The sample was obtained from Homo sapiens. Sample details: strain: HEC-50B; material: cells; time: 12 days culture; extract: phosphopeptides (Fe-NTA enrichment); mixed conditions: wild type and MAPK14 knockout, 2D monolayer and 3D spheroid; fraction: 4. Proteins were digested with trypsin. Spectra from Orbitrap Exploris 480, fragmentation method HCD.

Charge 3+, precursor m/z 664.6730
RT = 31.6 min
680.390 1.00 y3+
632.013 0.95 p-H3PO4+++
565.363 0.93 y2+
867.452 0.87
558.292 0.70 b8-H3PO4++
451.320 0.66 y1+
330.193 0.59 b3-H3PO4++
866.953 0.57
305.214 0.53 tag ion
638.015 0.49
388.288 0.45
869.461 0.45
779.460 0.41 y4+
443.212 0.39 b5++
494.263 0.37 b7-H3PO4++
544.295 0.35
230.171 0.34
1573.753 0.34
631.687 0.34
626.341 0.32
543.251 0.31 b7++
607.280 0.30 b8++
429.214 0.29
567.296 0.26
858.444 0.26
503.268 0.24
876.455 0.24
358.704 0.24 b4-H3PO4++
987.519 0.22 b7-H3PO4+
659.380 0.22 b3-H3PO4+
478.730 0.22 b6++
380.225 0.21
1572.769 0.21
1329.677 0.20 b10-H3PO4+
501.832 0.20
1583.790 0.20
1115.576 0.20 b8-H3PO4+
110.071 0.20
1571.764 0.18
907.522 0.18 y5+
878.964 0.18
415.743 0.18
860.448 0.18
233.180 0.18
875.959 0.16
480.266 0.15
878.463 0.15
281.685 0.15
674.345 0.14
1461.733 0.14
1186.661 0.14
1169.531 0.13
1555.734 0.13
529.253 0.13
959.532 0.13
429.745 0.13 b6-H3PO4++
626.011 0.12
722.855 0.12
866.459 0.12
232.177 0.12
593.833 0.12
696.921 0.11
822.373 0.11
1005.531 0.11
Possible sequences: {"(tmtpro)-RES(ph)GAAEQVDNK(tmtpro)": "99%"}
Chemical formula: C67[13C]14H137N20[15N]4O31P | Monoisotopic mass: 1990.9970 Da | Intensity explained: 46% | Bond coverage: 7 of 11 | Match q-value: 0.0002 | From protein: Rabankyrin-5 (ANKFY1, Q9P2R3) | Location: 859-870 | Organism: Homo sapiens | Order not fixed by the main ion series: R1-A5